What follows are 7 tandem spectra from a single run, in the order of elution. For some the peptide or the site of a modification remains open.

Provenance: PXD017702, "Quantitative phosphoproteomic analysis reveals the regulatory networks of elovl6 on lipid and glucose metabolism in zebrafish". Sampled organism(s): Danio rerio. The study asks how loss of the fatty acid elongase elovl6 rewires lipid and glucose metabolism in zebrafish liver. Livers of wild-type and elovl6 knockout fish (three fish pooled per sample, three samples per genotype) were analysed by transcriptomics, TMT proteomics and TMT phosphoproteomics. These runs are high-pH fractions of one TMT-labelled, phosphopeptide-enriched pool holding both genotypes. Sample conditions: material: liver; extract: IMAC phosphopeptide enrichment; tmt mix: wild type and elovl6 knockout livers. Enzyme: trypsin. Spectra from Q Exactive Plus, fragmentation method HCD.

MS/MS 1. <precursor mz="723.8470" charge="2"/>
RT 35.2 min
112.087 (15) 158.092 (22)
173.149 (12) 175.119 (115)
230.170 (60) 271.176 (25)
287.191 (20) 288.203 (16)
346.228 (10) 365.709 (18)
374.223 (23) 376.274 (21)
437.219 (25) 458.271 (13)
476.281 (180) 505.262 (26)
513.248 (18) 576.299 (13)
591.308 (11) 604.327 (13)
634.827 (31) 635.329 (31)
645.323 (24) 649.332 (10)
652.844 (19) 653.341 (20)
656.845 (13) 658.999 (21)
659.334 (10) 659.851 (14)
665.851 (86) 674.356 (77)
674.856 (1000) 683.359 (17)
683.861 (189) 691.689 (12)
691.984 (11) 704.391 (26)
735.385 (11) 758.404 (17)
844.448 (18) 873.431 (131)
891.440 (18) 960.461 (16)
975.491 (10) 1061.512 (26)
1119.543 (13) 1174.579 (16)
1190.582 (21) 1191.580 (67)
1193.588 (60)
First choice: [+229.1629]-GSMAS[+79.9663]LDSTLR, secure
Monoisotopic mass: 1445.6788 Da
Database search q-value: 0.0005
Source protein: Catenin delta-1 isoform X1 (ctnnd1, A0A8M9Q686)
Precursor neutral mass: 1445.679 Da
Peak annotations:
| m/z | ion |
|---|---|
| 175.119 | y(1) |
| 288.203 | y(2) |
| 476.281 | y(4) |
| 591.308 | y(5) |
| 704.391 | y(6) |
| 287.191 | b(1) |
| 374.223 | b(2) |
| 505.262 | b(3) |
| 576.299 | b(4) |
| 158.092 | y(1)-NH3 |
| 271.176 | y(2)-NH3 |
| 458.271 | y(4)-H2O |
| 844.448 | y(8)-H3PO4 |
| 975.491 | y(9)-H3PO4 |
| 645.323 | b(5)-H3PO4 |
| 758.404 | b(6)-H3PO4 |
| 873.431 | b(7)-H3PO4 |
| 960.461 | b(8)-H3PO4 |
| 1061.512 | b(9)-H3PO4 |
| 346.228 | a(2) |
| 674.856 | parent-H3PO4^2 |
| 112.087 | imm. R-NH3 |
| 230.170 | intact tag |

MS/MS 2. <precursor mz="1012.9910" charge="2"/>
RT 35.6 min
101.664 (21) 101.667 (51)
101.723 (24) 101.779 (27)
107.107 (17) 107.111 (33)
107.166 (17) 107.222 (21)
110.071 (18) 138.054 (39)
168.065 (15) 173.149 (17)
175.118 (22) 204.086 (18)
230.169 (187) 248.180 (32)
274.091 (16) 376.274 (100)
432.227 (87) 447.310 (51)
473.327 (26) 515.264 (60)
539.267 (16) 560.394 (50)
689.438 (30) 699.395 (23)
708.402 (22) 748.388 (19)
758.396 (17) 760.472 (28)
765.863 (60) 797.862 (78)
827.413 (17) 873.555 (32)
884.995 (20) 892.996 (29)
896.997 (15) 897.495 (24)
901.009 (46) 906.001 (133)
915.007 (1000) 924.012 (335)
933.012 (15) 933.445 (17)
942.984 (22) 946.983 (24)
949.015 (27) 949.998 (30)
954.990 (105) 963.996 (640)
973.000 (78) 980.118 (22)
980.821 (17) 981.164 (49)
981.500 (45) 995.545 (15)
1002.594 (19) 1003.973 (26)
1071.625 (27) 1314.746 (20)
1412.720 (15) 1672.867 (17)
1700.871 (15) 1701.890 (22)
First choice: [+229.1629]-SDT[+79.9663]SRS[+79.9663]ELAELAK[+229.1629], probable or [+229.1629]-S[+79.9663]DTSRS[+79.9663]ELAELAK[+229.1629], outside chance
The fragments leave the site open.
Monoisotopic mass: 2023.9634 Da
Source protein: Pre-mRNA-splicing factor SYF1 (xab2, Q1LY92)
Precursor neutral mass: 2023.967 Da
Peak annotations for the leading candidate:
| m/z | ion |
|---|---|
| 376.274 | y(1) |
| 447.310 | y(2) |
| 560.394 | y(3) |
| 689.438 | y(4) |
| 760.472 | y(5) |
| 873.555 | y(6) |
| 1002.594 | y(7) |
| 1412.720 | y(10) |
| 432.227 | b(2) |
| 1071.625 | y(8)-H3PO4 |
| 1314.746 | y(10)-H3PO4 |
| 748.388 | y(11)-H3PO4^2 |
| 515.264 | b(3)-H3PO4 |
| 758.396 | b(5)-H3PO4 |
| 963.996 | parent-H3PO4^2 |
| 1003.973 | parent-H2O^2 |
| 230.169 | intact tag |

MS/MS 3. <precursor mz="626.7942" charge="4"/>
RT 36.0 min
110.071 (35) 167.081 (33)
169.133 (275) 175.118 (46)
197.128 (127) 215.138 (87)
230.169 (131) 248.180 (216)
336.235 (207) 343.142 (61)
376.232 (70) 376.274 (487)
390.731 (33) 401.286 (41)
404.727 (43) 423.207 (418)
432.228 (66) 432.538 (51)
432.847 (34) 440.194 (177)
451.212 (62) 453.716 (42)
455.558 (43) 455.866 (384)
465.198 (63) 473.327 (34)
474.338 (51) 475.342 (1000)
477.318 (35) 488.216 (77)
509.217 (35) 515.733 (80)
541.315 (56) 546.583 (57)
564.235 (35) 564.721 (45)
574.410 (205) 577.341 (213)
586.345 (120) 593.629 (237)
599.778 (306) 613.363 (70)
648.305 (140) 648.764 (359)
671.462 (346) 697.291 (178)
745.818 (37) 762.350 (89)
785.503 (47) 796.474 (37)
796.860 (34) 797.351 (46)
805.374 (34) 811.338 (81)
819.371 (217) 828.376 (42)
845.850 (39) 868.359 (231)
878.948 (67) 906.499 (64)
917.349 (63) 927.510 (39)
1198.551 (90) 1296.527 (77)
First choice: [+229.1629]-SDS[+79.9663]REDEVS[+79.9663]PPMNPVVK[+229.1629], probable or [+229.1629]-S[+79.9663]DSREDEVS[+79.9663]PPMNPVVK[+229.1629], outside chance
The fragments leave the site open.
Monoisotopic mass: 2503.1473 Da
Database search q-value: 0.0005
Precursor neutral mass: 2503.148 Da
Peak annotations for the leading candidate:
| m/z | ion |
|---|---|
| 376.274 | y(1) |
| 475.342 | y(2) |
| 574.410 | y(3) |
| 671.462 | y(4) |
| 336.235 | y(4)^2 |
| 785.503 | y(5) |
| 432.228 | b(2) |
| 564.721 | b(7)^2 |
| 917.349 | b(13)^2 |
| 451.212 | b(6)-H3PO4^2 |
| 515.733 | b(7)-H3PO4^2 |
| 1296.527 | b(9)-H3PO4 |
| 648.764 | b(9)-H3PO4^2 |
| 697.291 | b(10)-H3PO4^2 |
| 745.818 | b(11)-H3PO4^2 |
| 811.338 | b(12)-H3PO4^2 |
| 868.359 | b(13)-H3PO4^2 |
| 169.133 | int PV-CO |
| 197.128 | int PV |
| 343.142 | int PMN |
| 440.194 | int PPMN |
| 230.169 | intact tag |

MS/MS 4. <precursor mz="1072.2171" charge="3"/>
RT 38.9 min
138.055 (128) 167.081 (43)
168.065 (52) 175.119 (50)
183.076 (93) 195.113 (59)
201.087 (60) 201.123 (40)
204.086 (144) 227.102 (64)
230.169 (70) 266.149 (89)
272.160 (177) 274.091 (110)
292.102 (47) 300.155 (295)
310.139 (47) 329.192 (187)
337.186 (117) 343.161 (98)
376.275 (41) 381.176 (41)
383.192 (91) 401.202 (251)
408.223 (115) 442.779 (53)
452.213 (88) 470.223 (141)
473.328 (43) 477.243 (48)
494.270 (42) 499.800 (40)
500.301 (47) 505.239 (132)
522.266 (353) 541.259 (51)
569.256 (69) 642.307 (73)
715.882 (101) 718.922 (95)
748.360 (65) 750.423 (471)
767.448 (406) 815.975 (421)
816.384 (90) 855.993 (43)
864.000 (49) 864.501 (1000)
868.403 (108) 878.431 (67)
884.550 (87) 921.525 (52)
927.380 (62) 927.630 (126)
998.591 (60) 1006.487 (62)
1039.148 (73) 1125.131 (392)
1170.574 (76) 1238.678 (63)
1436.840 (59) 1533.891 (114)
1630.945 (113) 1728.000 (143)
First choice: [+42.0106]-SAVTSAT[+79.9663]PEPPAAANPPPPEVINPTK[+229.1629]PGR, favoured or [+42.0106]-SAVTS[+79.9663]ATPEPPAAANPPPPEVINPTK[+229.1629]PGR, outside chance
The fragments leave the site open.
Source protein: Bromodomain-containing protein 3a isoform X1 (brd3a, A0AC58I827)
Precursor neutral mass: 3213.629 Da
Peak annotations for the leading candidate:
| m/z | ion |
|---|---|
| 175.119 | y(1) |
| 329.192 | y(3) |
| 884.550 | y(6) |
| 442.779 | y(6)^2 |
| 998.591 | y(7) |
| 499.800 | y(7)^2 |
| 1436.840 | y(11) |
| 718.922 | y(11)^2 |
| 1533.891 | y(12) |
| 767.448 | y(12)^2 |
| 1630.945 | y(13) |
| 815.975 | y(13)^2 |
| 1728.000 | y(14) |
| 864.501 | y(14)^2 |
| 921.525 | y(15)^2 |
| 1125.131 | y(20)^2 |
| 201.087 | b(2) |
| 300.155 | b(3) |
| 401.202 | b(4) |
| 855.993 | y(14)-NH3^2 |
| 183.076 | b(2)-H2O |
| 383.192 | b(4)-H2O |
| 470.223 | b(5)-H2O |
| 541.259 | b(6)-H2O |
| 642.307 | b(7)-H3PO4 |
| 868.403 | b(9)-H3PO4 |
| 272.160 | a(3) |
| 195.113 | int PP |
| 201.123 | int VT |
| 227.102 | int PE |
| 266.149 | int PPA |
| 337.186 | int PPAA |
| 408.223 | int PPAAA |
| 522.266 | int PPAAAN |
| 230.169 | intact tag |
| 500.301 | y(7)^2 13C |

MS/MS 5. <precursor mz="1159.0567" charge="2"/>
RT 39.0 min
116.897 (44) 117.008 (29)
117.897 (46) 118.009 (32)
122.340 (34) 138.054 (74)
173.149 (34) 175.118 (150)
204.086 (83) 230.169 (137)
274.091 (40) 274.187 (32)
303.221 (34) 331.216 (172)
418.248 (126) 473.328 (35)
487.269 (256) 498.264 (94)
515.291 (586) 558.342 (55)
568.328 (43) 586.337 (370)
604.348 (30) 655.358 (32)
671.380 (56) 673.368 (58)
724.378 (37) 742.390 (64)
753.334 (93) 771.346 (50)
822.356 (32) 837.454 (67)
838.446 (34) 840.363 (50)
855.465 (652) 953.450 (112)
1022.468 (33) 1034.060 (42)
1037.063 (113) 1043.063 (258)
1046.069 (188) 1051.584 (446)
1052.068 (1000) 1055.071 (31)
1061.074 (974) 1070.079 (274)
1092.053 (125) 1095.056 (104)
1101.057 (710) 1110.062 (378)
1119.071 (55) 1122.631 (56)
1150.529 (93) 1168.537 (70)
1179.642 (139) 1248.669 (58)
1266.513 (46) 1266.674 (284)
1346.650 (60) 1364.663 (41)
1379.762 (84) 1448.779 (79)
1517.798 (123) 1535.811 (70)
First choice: [+229.1629]-TSS[+79.9663]VSS[+79.9663]ISGAPVPSGVPGSVR, probable or [+229.1629]-TSSVS[+79.9663]S[+79.9663]ISGAPVPSGVPGSVR, outside chance
The fragments leave the site open.
Monoisotopic mass: 2316.0967 Da
Source protein: Nuclear envelope pore membrane protein POM 121 (pom121, F1R543)
Precursor neutral mass: 2316.099 Da
Peak annotations for the leading candidate:
| m/z | ion |
|---|---|
| 175.118 | y(1) |
| 274.187 | y(2) |
| 515.291 | y(5) |
| 671.380 | y(7) |
| 855.465 | y(9) |
| 1051.584 | y(11) |
| 1122.631 | y(12) |
| 1179.642 | y(13) |
| 1266.674 | y(14) |
| 1379.762 | y(15) |
| 331.216 | b(1) |
| 418.248 | b(2) |
| 771.346 | b(5) |
| 1266.513 | b(10) |
| 498.264 | y(5)-NH3 |
| 837.454 | y(9)-H2O |
| 838.446 | y(9)-NH3 |
| 1248.669 | y(14)-H2O |
| 1448.779 | y(16)-H3PO4 |
| 1535.811 | y(17)-H3PO4 |
| 487.269 | b(3)-H3PO4 |
| 586.337 | b(4)-H3PO4 |
| 673.368 | b(5)-H3PO4 |
| 753.334 | b(5)-H2O |
| 840.363 | b(6)-H3PO4 |
| 953.450 | b(7)-H3PO4 |
| 1168.537 | b(10)-H3PO4 |
| 1364.663 | b(12)-H3PO4 |
| 303.221 | a(1) |
| 1110.062 | parent-H3PO4^2 |
| 1150.529 | parent-NH3^2 |
| 230.169 | intact tag |

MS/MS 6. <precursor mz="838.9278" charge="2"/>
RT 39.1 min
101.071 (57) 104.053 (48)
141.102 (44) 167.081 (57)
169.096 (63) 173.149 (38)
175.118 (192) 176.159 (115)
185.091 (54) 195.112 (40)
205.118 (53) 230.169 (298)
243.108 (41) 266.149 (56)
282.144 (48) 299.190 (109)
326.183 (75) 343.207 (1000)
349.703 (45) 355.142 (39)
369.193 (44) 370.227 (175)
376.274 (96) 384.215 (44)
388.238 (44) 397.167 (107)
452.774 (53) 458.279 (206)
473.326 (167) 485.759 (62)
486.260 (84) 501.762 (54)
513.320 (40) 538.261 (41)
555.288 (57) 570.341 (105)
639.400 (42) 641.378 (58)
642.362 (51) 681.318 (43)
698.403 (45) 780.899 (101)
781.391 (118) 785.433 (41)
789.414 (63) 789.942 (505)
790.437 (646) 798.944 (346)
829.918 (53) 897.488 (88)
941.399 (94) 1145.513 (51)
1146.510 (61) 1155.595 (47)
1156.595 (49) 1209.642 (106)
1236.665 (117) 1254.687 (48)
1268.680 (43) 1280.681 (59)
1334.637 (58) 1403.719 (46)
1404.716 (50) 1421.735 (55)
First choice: [+229.1629]-S[+79.9663]APETLTLPDPAR, probable
Monoisotopic mass: 1675.8385 Da
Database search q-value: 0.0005
Source protein: Cytoplasmic phosphatidylinositol transfer protein 1 (pitpnc1a, A0AC58J4H9)
Precursor neutral mass: 1675.841 Da
Peak annotations:
| m/z | ion |
|---|---|
| 175.118 | y(1) |
| 343.207 | y(3) |
| 555.288 | y(5) |
| 1209.642 | y(11) |
| 1280.681 | y(12) |
| 397.167 | b(1) |
| 1334.637 | b(10) |
| 326.183 | y(3)-NH3 |
| 538.261 | y(5)-NH3 |
| 370.227 | b(2)-H3PO4 |
| 1236.665 | b(10)-H3PO4 |
| 789.942 | parent-H3PO4^2 |
| 829.918 | parent-H2O^2 |
| 230.169 | intact tag |
| 790.437 | parent-H3PO4^2 13C |

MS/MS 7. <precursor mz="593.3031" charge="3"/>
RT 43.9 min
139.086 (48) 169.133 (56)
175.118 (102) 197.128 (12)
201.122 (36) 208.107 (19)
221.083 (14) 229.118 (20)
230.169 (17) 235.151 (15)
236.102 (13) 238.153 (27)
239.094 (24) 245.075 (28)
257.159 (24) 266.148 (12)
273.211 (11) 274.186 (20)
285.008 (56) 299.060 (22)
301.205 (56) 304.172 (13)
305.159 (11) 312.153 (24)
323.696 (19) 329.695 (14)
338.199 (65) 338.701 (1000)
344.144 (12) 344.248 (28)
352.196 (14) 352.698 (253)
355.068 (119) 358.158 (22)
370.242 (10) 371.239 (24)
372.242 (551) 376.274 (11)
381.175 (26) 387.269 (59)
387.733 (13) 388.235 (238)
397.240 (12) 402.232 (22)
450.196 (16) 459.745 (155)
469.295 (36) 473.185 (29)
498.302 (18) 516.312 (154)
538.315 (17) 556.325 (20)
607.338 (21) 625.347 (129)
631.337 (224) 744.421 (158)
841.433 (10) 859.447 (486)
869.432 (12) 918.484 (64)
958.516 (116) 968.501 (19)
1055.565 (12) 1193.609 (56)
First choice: [+229.1629]-AAPSS[+79.9663]PVDIDELVR, secure
Monoisotopic mass: 1776.8862 Da
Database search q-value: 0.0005
Source protein: Tyrosine-protein kinase BAZ1B (baz1b, A2BIL7)
Precursor neutral mass: 1776.887 Da
Peak annotations:
| m/z | ion |
|---|---|
| 175.118 | y(1) |
| 274.186 | y(2) |
| 387.269 | y(3) |
| 516.312 | y(4) |
| 631.337 | y(5) |
| 744.421 | y(6) |
| 859.447 | y(7) |
| 958.516 | y(8) |
| 1055.565 | y(9) |
| 301.205 | b(1) |
| 372.242 | b(2) |
| 469.295 | b(3) |
| 556.325 | b(4) |
| 257.159 | y(2)-NH3 |
| 370.242 | y(3)-NH3 |
| 498.302 | y(4)-H2O |
| 841.433 | y(7)-H2O |
| 538.315 | b(4)-H2O |
| 625.347 | b(5)-H3PO4 |
| 273.211 | a(1) |
| 344.248 | a(2) |
| 169.133 | int PV-CO |
| 197.128 | int PV |
| 201.122 | int DI-CO |
| 229.118 | int DI |
| 245.075 | int DE |
| 312.153 | int PVD |
| 344.144 | int DID |
| 358.158 | int IDE |
| 473.185 | int DIDE |
| 230.169 | intact tag |